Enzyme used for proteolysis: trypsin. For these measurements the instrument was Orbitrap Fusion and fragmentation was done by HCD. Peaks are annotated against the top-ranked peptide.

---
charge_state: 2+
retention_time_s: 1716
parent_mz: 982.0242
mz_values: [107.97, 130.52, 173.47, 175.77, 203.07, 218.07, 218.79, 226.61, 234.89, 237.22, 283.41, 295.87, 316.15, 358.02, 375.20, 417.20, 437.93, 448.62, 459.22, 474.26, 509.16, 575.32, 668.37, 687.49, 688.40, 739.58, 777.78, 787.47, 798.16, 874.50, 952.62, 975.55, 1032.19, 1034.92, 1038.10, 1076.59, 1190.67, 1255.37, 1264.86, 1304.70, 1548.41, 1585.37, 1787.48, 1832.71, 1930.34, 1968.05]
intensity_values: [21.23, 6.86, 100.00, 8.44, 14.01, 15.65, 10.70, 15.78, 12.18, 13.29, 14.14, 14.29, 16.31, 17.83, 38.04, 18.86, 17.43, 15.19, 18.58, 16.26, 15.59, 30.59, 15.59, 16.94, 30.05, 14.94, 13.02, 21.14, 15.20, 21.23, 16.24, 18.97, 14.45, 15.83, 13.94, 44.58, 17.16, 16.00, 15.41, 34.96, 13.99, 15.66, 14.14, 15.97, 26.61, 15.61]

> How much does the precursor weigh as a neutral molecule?
1962.034 Da [(m/z − 1.00728) × 2].

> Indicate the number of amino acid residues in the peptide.
17 residues in total.

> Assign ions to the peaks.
{"y3 +NNK": 375.20, "y4 +V": 474.26, "y5 +T": 575.32, "y6 +L": 688.40, "y7 +V": 787.47, "y8 +S": 874.50, "y9 +T": 975.55, "y10 +T": 1076.59, "y12 +DI": 1304.70, "b2 +SD": 203.07, "b3 +L": 316.15, "b4 +T": 417.20, "int TK[+114.0429]D": 459.22}

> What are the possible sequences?
SDLTK[+114.0429]DITTSVLTVNNK
Confidence: secure, 99%

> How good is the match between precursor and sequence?
m/z (calc) = 982.0208; error = +3.5 ppm.

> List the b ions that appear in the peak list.
b2, b3 and b4.

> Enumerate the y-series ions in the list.
y3, y4, y5, y6, y7, y8, y9, y10 and y12.

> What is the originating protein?
Glycine N-methyltransferase (Gnmt, Q9QXF8), residues 197 to 213.